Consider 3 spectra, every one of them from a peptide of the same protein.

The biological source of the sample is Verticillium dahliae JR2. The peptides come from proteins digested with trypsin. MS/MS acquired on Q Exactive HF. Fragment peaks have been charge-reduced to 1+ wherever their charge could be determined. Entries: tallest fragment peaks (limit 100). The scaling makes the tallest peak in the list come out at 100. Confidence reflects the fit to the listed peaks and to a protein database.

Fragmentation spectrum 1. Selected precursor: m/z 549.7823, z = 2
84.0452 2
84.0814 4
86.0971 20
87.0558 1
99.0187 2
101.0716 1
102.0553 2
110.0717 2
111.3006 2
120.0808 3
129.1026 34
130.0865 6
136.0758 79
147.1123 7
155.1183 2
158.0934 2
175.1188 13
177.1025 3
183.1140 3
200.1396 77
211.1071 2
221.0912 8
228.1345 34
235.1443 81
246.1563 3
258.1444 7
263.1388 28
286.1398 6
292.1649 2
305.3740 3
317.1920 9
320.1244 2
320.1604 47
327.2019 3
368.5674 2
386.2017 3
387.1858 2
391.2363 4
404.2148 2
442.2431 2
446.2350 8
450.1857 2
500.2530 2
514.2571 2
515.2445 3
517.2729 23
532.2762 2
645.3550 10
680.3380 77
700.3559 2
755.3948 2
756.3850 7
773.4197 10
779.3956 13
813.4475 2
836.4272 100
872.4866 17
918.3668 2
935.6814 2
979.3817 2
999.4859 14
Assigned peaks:
175.12 y1
246.16 y2
317.19 y3
446.24 y4
517.27 y5
680.34 y6
779.40 y7
836.43 y8
999.49 y9
500.25 y9 2+
263.14 b2
320.16 b3
158.09 y1-NH3
235.14 a2
292.16 a3
221.09 internal YG
84.05 immonium E-H2O
102.06 immonium E
136.08 immonium Y
Hits: {"VYGVYAEAAR": "99%"}

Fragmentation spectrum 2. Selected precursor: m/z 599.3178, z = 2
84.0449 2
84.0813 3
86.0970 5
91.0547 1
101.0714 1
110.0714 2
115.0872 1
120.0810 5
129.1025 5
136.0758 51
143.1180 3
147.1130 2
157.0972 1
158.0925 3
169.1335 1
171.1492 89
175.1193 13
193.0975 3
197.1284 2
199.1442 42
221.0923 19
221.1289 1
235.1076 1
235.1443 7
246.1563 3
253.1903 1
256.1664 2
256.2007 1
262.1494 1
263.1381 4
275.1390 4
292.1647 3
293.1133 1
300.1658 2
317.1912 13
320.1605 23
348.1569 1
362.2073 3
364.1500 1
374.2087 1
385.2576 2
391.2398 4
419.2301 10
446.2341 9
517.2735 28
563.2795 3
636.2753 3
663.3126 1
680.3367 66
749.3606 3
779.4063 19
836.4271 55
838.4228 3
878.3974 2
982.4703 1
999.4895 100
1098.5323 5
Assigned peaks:
175.12 y1
246.16 y2
317.19 y3
446.23 y4
517.27 y5
680.34 y6
779.41 y7
836.43 y8
999.49 y9
199.14 b2
362.21 b3
419.23 b4
158.09 y1-NH3
300.17 y3-NH3
663.31 y6-NH3
982.47 y9-NH3
171.15 a2
129.10 internal GV-CO
157.10 internal GV
193.10 internal YG-CO
221.09 internal YG
235.11 internal YA
235.14 internal VY-CO
263.14 internal VY
320.16 internal VYG
364.15 internal YAE
84.04 immonium E-H2O
136.08 immonium Y
Hits: {"VVYGVYAEAAR": "99%"}

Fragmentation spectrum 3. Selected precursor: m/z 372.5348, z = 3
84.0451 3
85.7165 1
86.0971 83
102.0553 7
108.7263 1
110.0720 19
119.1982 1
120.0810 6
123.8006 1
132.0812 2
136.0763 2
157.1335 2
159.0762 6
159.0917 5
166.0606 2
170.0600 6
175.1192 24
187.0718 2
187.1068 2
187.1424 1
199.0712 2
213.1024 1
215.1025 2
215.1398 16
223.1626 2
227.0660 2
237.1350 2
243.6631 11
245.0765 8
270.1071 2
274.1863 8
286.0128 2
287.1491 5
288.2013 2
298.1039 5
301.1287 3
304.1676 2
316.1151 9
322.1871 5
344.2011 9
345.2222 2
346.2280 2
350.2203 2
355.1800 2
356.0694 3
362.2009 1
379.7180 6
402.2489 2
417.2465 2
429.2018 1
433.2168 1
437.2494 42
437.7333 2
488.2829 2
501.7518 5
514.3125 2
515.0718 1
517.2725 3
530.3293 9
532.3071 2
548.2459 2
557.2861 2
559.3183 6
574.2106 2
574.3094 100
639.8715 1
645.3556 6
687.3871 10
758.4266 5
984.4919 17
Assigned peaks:
175.12 y1
274.19 y2
437.25 y3
574.31 y4
687.39 y5
344.20 y5 2+
758.43 y6
379.72 y6 2+
501.75 y8 2+
429.20 b4
557.29 y4-NH3
984.49 y8-H2O
215.14 a2
159.08 internal DA-CO
187.07 internal DA
227.07 internal ED-H2O
245.08 internal ED
298.10 internal EDA-H2O
301.13 internal HY
316.12 internal EDA
322.19 internal AIH
84.05 immonium E-H2O
86.10 immonium L/I
102.06 immonium E
110.07 immonium H
136.08 immonium Y
Hits: {"LEDAIHYVR": "99%"}

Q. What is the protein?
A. Enoyl reductase (ER) domain-containing protein (BJF96_g212, A0A2J8F1L9).

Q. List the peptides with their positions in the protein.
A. LEDAIHYVR (251-259), VVYGVYAEAAR (265-275), VYGVYAEAAR (266-275).

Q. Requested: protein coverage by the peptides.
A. 20 of 352 residues covered (6%).